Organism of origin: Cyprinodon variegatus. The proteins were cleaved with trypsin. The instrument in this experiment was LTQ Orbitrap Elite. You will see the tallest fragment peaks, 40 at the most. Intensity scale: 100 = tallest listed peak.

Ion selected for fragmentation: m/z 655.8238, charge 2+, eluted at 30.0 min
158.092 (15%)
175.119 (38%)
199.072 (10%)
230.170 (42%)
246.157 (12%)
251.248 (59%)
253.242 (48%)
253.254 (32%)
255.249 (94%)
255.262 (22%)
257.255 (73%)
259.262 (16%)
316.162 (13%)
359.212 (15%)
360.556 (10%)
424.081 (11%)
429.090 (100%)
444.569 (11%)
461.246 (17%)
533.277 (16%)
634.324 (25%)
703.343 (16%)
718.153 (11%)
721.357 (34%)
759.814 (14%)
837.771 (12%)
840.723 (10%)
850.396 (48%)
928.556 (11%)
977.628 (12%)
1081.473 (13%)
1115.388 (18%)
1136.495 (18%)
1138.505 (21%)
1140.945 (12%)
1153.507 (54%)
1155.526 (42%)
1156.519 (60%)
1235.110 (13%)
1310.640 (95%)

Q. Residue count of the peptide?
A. Number of residues: 10.

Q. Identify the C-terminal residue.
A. It is arginine (R).

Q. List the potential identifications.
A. (tmt)-ESSTSEQSAR [99%]

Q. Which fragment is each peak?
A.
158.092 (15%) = y1-NH3
175.119 (38%) = y1
199.072 (10%) = unassigned
230.170 (42%) = cleaved tag
246.157 (12%) = y2
251.248 (59%) = unassigned
253.242 (48%) = unassigned
253.254 (32%) = unassigned
255.249 (94%) = unassigned
255.262 (22%) = unassigned
257.255 (73%) = unassigned
259.262 (16%) = unassigned
316.162 (13%) = y3-NH3
359.212 (15%) = b1
360.556 (10%) = unassigned
424.081 (11%) = unassigned
429.090 (100%) = unassigned
444.569 (11%) = unassigned
461.246 (17%) = y4
533.277 (16%) = b3
634.324 (25%) = b4
703.343 (16%) = b5-H2O
718.153 (11%) = unassigned
721.357 (34%) = b5
759.814 (14%) = unassigned
837.771 (12%) = unassigned
840.723 (10%) = unassigned
850.396 (48%) = b6
928.556 (11%) = unassigned
977.628 (12%) = unassigned
1081.473 (13%) = unassigned
1115.388 (18%) = unassigned
1136.495 (18%) = unassigned
1138.505 (21%) = unassigned
1140.945 (12%) = unassigned
1153.507 (54%) = unassigned
1155.526 (42%) = unassigned
1156.519 (60%) = unassigned
1235.110 (13%) = unassigned
1310.640 (95%) = precursor

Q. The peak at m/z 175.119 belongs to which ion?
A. Ion: y1. m/z: 175.119. Corresponds to the last residue (R), charge 1+.